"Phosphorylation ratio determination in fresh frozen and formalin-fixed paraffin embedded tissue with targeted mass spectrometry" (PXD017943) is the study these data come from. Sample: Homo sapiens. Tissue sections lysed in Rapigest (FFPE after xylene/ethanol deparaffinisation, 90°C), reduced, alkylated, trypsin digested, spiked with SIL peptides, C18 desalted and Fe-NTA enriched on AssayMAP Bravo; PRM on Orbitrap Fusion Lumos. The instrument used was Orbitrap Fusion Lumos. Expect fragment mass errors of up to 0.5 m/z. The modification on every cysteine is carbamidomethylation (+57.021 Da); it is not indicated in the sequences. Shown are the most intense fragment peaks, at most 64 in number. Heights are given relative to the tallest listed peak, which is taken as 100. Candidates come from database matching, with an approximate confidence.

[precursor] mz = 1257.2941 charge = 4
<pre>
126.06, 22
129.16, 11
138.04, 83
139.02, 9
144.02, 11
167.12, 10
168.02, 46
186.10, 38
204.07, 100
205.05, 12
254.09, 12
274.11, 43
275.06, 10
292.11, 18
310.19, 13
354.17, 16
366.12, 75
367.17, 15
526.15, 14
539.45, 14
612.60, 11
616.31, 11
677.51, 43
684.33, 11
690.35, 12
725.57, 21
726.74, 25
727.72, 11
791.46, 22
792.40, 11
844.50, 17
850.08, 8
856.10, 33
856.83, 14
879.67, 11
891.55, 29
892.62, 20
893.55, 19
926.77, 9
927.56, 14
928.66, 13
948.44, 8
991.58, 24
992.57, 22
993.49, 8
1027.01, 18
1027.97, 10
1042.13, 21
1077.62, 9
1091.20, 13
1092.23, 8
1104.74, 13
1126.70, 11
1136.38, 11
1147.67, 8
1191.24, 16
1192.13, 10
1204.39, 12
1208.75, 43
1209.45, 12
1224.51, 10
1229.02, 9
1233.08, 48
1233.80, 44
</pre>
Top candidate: RPSPHDEEEFEVEEAAEAQAEPKDGS[+79.9663]PEAPAS[+79.9663]PEREEVALSEYK, probability 95%
Modified residues: phosphorylation on S26 and phosphorylation on S32; Backbone bonds with an ion: 17 of 43
Ions assigned: 310.19 -> y2, 526.15 -> y4, 725.57 -> y12(2+), 254.09 -> b2, 690.35 -> b6, 948.44 -> b8, 1077.62 -> b9, 539.45 -> b9(2+), 1224.51 -> b10, 677.51 -> b11(2+), 726.74 -> b12(2+), 856.10 -> b14(2+), 891.55 -> b15(2+), 991.58 -> b17(2+), 1027.01 -> b18(2+), 1091.20 -> b19(2+), 1126.70 -> b20(2+), 1191.24 -> b21(2+), 292.11 -> y2-18, 879.67 -> y16-98(2+), 850.08 -> y23-98(3+), 129.16 -> a1 or y1-18, 612.60 -> y10(2+) or b10(2+), 926.77 -> b16(2+) or b25(3+), 1233.08 -> parent-98(4+)